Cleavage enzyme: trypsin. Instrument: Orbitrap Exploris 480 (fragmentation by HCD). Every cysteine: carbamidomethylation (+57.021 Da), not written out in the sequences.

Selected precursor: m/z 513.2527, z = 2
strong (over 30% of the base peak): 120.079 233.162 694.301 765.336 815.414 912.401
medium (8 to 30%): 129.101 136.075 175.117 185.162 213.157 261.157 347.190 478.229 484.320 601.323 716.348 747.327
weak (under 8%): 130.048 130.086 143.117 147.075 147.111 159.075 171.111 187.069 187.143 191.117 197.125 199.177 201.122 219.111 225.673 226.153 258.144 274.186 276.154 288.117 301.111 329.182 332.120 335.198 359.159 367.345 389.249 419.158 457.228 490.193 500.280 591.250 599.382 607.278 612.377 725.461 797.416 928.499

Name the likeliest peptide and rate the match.
* LFASEMAEK, very strong

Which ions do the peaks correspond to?
mz,ion
120.079,imm. F
129.101,y1-H2O+
130.086,y1-NH3+
147.111,y1+
159.075,internal-AS
191.117,internal-FA-CO
219.111,internal-FA
233.162,a2+
258.144,y2-H2O+
261.157,b2+
276.154,y2+
288.117,internal-ASE
329.182,y3-H2O+
347.190,y3+
419.158,internal-ASEM
478.229,y4+
694.301,y6+
747.327,y7-H2O+
765.336,y7+
912.401,y8+

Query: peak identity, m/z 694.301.
m/z 694.301 is labelled y6+, which refers to the last 6 residues (SEMAEK), charge 1+.

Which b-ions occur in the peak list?
b2.

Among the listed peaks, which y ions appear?
y1, y2, y3, y4, y6, y7 and y8.